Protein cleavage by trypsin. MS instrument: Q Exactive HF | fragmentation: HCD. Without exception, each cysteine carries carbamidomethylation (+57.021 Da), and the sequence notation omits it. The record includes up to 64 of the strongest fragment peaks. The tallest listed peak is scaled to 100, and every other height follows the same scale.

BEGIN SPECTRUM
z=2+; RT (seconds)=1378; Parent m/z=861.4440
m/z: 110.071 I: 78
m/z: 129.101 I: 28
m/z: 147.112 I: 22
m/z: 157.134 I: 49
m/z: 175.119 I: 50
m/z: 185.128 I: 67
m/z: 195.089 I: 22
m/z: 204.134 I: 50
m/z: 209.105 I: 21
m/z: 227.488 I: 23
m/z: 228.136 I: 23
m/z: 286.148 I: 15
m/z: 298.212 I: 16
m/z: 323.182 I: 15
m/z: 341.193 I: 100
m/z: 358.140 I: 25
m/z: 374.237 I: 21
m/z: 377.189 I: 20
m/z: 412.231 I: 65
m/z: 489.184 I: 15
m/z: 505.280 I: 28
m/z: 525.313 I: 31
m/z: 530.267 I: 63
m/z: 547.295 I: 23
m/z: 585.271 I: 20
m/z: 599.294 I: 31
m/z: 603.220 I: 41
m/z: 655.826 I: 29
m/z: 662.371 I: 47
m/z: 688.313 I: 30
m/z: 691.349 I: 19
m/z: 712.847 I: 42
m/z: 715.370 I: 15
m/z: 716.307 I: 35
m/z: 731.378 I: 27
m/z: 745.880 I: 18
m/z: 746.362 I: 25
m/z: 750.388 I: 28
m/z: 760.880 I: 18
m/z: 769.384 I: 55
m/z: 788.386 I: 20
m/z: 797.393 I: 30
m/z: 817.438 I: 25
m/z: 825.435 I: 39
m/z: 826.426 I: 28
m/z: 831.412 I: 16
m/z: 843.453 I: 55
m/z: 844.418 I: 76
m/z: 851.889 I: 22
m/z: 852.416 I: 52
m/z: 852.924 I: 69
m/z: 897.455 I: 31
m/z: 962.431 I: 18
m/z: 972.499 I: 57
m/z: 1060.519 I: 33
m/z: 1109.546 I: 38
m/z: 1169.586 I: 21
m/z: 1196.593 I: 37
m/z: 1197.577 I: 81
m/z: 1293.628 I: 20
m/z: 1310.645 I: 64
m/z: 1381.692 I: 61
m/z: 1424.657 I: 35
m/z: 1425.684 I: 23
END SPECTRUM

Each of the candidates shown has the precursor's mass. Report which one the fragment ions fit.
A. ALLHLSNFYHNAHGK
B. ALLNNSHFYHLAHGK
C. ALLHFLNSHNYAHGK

Select B (ALLNNSHFYHLAHGK).

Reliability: 99%
Assignments: 147.11 is y1; 204.13 is y2; 341.19 is y3; 412.23 is y4; 525.31 is y5; 662.37 is y6; 825.44 is y7; 972.50 is y8; 1109.55 is y9; 1196.59 is y10; 1424.66 is y12; 712.85 is y12 2+; 769.38 is y13 2+; 185.13 is b2; 298.21 is b3; 750.39 is b7; 897.46 is b8; 1060.52 is b9; 1197.58 is b10; 599.29 is b10 2+; 1310.65 is b11; 655.83 is b11 2+; 1381.69 is b12; 691.35 is b12 2+; 788.39 is b14 2+; 129.10 is y1-H2O; 323.18 is y3-H2O; 760.88 is y13-NH3 2+; 1293.63 is b11-NH3; 157.13 is a2; 1169.59 is a10; 852.92 is precursor-NH3 2+; 195.09 is int. HG; 209.11 is int. AH; 228.14 is int. LN; 110.07 is H immonium